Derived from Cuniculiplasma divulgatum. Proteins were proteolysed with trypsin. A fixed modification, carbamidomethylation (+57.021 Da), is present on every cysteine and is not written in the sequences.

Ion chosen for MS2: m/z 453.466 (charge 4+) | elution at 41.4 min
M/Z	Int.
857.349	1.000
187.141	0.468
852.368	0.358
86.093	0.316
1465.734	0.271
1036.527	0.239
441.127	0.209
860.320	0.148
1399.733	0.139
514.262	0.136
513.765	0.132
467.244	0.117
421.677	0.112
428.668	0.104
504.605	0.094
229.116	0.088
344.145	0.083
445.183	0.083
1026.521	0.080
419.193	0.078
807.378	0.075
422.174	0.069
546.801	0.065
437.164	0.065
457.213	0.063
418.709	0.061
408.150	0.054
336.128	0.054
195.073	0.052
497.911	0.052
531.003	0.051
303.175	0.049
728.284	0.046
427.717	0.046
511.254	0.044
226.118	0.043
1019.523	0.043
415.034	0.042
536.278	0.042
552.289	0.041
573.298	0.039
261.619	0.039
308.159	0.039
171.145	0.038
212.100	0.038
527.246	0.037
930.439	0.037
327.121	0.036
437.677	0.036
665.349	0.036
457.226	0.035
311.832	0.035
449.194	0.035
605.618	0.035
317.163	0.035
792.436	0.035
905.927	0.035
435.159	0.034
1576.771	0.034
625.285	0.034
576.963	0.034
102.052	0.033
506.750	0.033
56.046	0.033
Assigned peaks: 457.226 [y7++], 1026.521 [y8 +I], 513.765 [y8++], 1465.734 [y12], 1576.771 [y13-NH3], 905.927 [prec++], 514.262 [y8++ M+1]
Sequences that fit:
1. GCQPENVILCHGDRR	60%